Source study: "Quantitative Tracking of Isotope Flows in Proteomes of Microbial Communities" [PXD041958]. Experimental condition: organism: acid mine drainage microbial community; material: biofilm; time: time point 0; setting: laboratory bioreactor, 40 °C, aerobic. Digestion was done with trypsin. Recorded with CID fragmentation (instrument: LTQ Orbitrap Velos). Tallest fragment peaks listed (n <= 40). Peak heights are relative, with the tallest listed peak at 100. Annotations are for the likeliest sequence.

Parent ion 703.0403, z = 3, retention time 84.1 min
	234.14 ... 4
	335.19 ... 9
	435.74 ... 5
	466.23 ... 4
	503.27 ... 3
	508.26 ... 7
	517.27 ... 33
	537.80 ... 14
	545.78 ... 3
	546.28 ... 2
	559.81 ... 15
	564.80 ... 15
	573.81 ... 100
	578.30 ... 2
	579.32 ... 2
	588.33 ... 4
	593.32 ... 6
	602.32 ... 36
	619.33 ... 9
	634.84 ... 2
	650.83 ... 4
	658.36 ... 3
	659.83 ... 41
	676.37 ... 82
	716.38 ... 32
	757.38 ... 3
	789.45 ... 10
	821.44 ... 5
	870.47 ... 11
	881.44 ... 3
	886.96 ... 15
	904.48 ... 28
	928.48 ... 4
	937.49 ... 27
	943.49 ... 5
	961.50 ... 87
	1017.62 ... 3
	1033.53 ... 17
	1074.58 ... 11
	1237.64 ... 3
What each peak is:
234.14  y2+
335.19  y3+
466.23  y4+
579.32  y5+
676.37  y6+
789.45  y7+
904.48  y8+
961.50  y9+
1074.58  y10+
537.80  y10++
1237.64  y11+
619.33  y11++
757.38  b6+
870.47  b7+
435.74  b7++
1033.53  b8+
517.27  b8++
573.81  b9++
602.32  b10++
659.83  b11++
716.38  b12++
821.44  b14++
886.96  b15++
937.49  b16++
658.36  y6-H2O+
943.49  y9-H2O+
508.26  b8-H2O++
564.80  b9-H2O++
593.32  b10-H2O++
650.83  b11-H2O++
928.48  b16-H2O++
Possible sequences: {"TLREQEIYLGDLPLMTSK": 0.99}
Modifications: none
Formula: C93H155N23O30S
Backbone bonds with an ion: 11 of 17
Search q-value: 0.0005
Observed mass: 2106.099 Da